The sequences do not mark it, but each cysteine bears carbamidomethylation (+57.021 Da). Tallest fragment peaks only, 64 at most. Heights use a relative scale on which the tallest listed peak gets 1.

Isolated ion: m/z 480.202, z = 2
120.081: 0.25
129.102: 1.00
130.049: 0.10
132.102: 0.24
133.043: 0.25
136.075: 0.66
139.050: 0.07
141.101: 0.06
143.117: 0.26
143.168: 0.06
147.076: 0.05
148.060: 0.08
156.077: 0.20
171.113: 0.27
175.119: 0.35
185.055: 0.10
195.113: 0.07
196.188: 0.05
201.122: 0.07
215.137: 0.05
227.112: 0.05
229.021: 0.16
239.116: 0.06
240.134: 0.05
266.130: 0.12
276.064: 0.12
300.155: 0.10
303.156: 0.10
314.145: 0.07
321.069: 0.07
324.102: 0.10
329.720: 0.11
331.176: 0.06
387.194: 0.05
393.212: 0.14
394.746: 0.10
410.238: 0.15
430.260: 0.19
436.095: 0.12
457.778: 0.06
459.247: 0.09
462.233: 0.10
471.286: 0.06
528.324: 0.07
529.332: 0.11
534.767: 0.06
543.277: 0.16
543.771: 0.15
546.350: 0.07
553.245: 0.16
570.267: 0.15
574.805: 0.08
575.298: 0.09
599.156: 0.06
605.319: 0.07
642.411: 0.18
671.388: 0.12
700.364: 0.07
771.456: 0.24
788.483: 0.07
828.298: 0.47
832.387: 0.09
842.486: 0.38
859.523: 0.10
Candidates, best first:
1. KTYCCDL [65%]
2. none of these [35%]
Annotated peaks:
120.081: 0.25 [n/a]
129.102: 1.00 [n/a]
130.049: 0.10 [n/a]
132.102: 0.24 [y1]
133.043: 0.25 [imm. C(cam)]
136.075: 0.66 [imm. Y]
139.050: 0.07 [n/a]
141.101: 0.06 [n/a]
143.117: 0.26 [n/a]
143.168: 0.06 [n/a]
147.076: 0.05 [n/a]
148.060: 0.08 [n/a]
156.077: 0.20 [n/a]
171.113: 0.27 [n/a]
175.119: 0.35 [n/a]
185.055: 0.10 [n/a]
195.113: 0.07 [n/a]
196.188: 0.05 [n/a]
201.122: 0.07 [n/a]
215.137: 0.05 [n/a]
227.112: 0.05 [n/a]
229.021: 0.16 [n/a]
239.116: 0.06 [n/a]
240.134: 0.05 [n/a]
266.130: 0.12 [n/a]
276.064: 0.12 [n/a]
300.155: 0.10 [n/a]
303.156: 0.10 [n/a]
314.145: 0.07 [n/a]
321.069: 0.07 [n/a]
324.102: 0.10 [n/a]
329.720: 0.11 [n/a]
331.176: 0.06 [n/a]
387.194: 0.05 [n/a]
393.212: 0.14 [b3]
394.746: 0.10 [n/a]
410.238: 0.15 [n/a]
430.260: 0.19 [n/a]
436.095: 0.12 [n/a]
457.778: 0.06 [n/a]
459.247: 0.09 [n/a]
462.233: 0.10 [n/a]
471.286: 0.06 [n/a]
528.324: 0.07 [n/a]
529.332: 0.11 [n/a]
534.767: 0.06 [n/a]
543.277: 0.16 [n/a]
543.771: 0.15 [n/a]
546.350: 0.07 [n/a]
553.245: 0.16 [b4]
570.267: 0.15 [n/a]
574.805: 0.08 [n/a]
575.298: 0.09 [n/a]
599.156: 0.06 [n/a]
605.319: 0.07 [n/a]
642.411: 0.18 [n/a]
671.388: 0.12 [n/a]
700.364: 0.07 [n/a]
771.456: 0.24 [n/a]
788.483: 0.07 [n/a]
828.298: 0.47 [b6]
832.387: 0.09 [n/a]
842.486: 0.38 [n/a]
859.523: 0.10 [n/a]

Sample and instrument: Source organism: Homo sapiens. Enzyme: Lys-N. Recorded with HCD fragmentation (instrument: Orbitrap Eclipse).